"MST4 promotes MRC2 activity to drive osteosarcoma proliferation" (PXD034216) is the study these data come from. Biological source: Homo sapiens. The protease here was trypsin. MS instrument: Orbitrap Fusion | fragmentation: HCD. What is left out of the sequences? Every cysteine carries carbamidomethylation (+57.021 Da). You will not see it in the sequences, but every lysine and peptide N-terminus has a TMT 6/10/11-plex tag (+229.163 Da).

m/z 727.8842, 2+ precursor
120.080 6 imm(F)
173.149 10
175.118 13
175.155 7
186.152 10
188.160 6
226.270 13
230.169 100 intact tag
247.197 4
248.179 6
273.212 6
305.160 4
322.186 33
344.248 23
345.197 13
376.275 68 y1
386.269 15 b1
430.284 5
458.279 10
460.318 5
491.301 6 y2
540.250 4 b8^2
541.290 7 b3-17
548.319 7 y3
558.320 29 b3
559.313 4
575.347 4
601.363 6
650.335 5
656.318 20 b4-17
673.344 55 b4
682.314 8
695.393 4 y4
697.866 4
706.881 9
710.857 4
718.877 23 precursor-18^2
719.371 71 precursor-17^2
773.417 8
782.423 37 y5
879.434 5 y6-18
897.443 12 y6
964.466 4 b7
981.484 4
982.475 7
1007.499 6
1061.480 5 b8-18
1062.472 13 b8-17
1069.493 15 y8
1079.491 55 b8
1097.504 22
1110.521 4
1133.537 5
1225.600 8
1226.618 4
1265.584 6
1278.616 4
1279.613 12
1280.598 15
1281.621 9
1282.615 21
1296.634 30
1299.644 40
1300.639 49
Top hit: RGDDSFGDK
P(correct): 99%
Chemical formula: C56[13C]8H101N15[15N]2O21; Cleavages seen: 7 of 8; Protein: Eukaryotic translation initiation factor 4B (EIF4B, P23588); Residues: 215-223; Observed mass: 1453.754 Da; Stretches of unproven order: G2-D3